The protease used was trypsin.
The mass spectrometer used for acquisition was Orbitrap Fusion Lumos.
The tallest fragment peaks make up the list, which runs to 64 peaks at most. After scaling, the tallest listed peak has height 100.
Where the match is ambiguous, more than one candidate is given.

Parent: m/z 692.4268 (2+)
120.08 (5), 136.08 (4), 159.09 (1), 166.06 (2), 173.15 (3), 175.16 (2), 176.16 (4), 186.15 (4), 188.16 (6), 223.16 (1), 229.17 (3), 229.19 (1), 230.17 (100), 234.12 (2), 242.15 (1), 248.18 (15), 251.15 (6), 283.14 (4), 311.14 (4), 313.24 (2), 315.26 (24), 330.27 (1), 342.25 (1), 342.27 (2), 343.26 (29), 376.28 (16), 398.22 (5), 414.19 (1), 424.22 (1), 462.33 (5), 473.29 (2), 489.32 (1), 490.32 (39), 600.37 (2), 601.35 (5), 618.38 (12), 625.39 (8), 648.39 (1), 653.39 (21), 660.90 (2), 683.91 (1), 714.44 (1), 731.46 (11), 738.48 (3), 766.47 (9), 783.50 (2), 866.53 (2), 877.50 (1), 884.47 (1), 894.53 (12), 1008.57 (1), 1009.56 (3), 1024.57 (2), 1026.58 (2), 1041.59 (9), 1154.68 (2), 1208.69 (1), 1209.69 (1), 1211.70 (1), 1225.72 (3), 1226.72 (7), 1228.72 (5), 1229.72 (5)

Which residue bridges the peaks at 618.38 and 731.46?
That is a gap of 113.08, so it matches leucine or isoleucine (L/I) (residue mass 113.08).

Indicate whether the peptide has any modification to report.
Yes, modified as follows: a TMT 6/10/11-plex tag on the N-terminus and a TMT 6/10/11-plex tag on K7.

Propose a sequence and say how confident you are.
(tmt)-IFYLQNK(tmt)
P(correct): 0.99

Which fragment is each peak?
Imm-F 120.08
Imm-Y 136.08
tag ion 230.17
int LQ 242.15
int FY-CO 283.14
int FY 311.14
a1 315.26
b1 343.26
y1 376.28
int FYL 424.22
a2 462.33
y2-NH3 473.29
b2 490.32
y3-H2O 600.37
y3-NH3 601.35
y3 618.38
a3 625.39
b3 653.39
precursor-NH3 2+ 683.91
y4-NH3 714.44
y4 731.46
a4 738.48
b4 766.47
a5 866.53
b5-NH3 877.50
b5 894.53
b6 1008.57
y6-NH3 1024.57
y6 1041.59

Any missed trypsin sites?
No missed sites.